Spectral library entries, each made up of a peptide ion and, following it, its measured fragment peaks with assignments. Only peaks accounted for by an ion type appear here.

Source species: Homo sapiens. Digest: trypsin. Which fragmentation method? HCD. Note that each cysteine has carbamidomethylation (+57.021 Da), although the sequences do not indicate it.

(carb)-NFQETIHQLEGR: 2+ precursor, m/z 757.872
232.140 | 37.38 "y2"
258.108 | 9.33 "QE internal"
276.134 | 14.93 "FQ internal"
305.124 | 28.96 "b2"
361.182 | 21.13 "y3"
370.195 | 8.07 "y6++"
416.156 | 15.08 "b3-NH3"
433.179 | 8.86 "b3"
474.266 | 23.52 "y4"
562.225 | 11.10 "b4"
596.806 | 8.57 "y10-H2O++"
597.300 | 16.02 "y10-NH3++"
602.326 | 38.67 "y5"
605.810 | 9.83 "y10++"
645.259 | 12.67 "b5-H2O"
679.345 | 27.59 "y11++"
739.383 | 100.00 "y6"
749.355 | 39.97 "precursor-NH3++"
852.466 | 27.91 "y7"
913.412 | 7.10 "b7"
953.515 | 56.64 "y8"
1064.552 | 7.46 "y9-H2O"
1082.556 | 53.37 "y9"
1192.596 | 15.97 "y10-H2O"
1210.614 | 23.58 "y10"
How sure: almost certain

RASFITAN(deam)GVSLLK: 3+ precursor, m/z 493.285
201.124 | 7.24 "SL internal"
260.197 | 17.70 "y2"
315.176 | 5.97 "b3"
329.687 | 15.21 "b6-H2O++"
338.692 | 13.04 "b6++"
373.281 | 5.38 "y3"
434.251 | 31.08 "a4"
460.313 | 23.21 "y4"
462.246 | 100.00 "b4"
487.280 | 4.20 "precursor-H2O+++"
547.335 | 38.70 "a5"
559.381 | 4.65 "y5"
575.330 | 66.99 "b5"
616.405 | 24.82 "y6"
648.383 | 5.48 "a6"
658.369 | 40.06 "b6-H2O"
676.377 | 26.03 "b6"
731.429 | 87.01 "y7"
747.413 | 5.35 "b7"
802.468 | 35.47 "y8"
885.503 | 4.87 "y9-H2O"
903.515 | 23.08 "y9"
How sure: almost certain

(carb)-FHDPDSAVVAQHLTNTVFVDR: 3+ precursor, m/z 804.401
213.087 | 3.88 "DP internal"
253.093 | 30.10 "HD internal"
328.141 | 26.59 "b2"
443.168 | 43.68 "b3"
470.223 | 7.98 "PDSAV internal"
536.284 | 10.49 "y4"
601.319 | 19.14 "y10++"
665.349 | 4.11 "y11++"
674.309 | 14.73 "b12++"
700.862 | 7.12 "y12++"
730.853 | 7.20 "b13++"
736.393 | 7.98 "y6"
741.036 | 29.30 "y20+++"
798.719 | 19.43 "precursor-NH3+++"
799.927 | 3.99 "y14++"
850.441 | 14.44 "y7"
878.966 | 9.91 "y16++"
912.373 | 15.52 "b8"
951.487 | 52.98 "y8"
976.495 | 15.21 "y18-NH3++"
985.009 | 100.00 "y18++"
1042.524 | 31.37 "y19++"
1064.566 | 37.84 "y9"
1082.491 | 9.41 "b10"
1201.635 | 33.40 "y10"
1210.546 | 8.52 "b11"
1329.692 | 12.43 "y11"
1400.735 | 18.12 "y12"
1499.798 | 8.10 "y13"
How sure: almost certain